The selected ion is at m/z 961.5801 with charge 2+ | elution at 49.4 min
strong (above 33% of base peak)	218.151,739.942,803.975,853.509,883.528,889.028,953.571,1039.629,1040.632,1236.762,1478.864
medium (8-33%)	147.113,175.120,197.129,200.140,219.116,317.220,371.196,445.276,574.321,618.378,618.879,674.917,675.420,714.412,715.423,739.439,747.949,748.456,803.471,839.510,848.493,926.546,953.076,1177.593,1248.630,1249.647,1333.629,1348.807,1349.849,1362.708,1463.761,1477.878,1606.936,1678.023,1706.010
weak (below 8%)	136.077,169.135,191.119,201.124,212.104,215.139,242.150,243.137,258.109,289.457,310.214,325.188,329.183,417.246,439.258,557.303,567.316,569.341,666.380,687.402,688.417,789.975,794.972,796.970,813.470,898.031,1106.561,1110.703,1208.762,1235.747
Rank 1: KVSNIRDLLPVLEQVAK
Confidence in the match: very strong
Formula: C86H152N24O25 | Intensity explained: 39% | Backbone bonds with an ion: 9 of 16 | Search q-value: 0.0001 | Measured neutral mass: 1921.146 Da | Residues the ladder does not order: K1-D7, P10-V11
Fragment assignments: y1 at 147.113 | y2-H2O at 200.140 | y2-NH3 at 201.124 | y2 at 218.151 | internal LPV at 310.214 | y3 at 317.220 | internal LEQ at 371.196 | internal DLLP at 439.258 | y4 at 445.276 | y5-NH3 at 557.303 | internal PVLEQ at 567.316 | y5 at 574.321 | b11^2 at 618.378 | b11^2+i at 618.879 | internal PVLEQV at 666.380 | b12^2 at 674.917 | y6 at 687.402 | b13^2 at 739.439 | b14^2 at 803.471 | b7 at 813.470 | y8 at 883.528 | y16-NH3^2 at 889.028 | b8 at 926.546 | precursor-NH3^2 at 953.076 | b9 at 1039.629 | b9+i at 1040.632 | b11 at 1235.747 | b13 at 1477.878

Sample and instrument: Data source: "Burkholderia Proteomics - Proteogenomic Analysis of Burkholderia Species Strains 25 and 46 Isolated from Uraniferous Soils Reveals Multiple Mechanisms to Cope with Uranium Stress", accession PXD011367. This sample is of Burkholderia sp. H5.7(2011) origin. Sample conditions: strain: SRS-46; genome: SAMN08567954; material: cells; treatment: untreated (no uranium); dose: 0 µM uranium; time: 1 day; medium: 4 M medium with 0.04% yeast extract. The peptides come from proteins digested with trypsin. The peptides were measured on Q Exactive.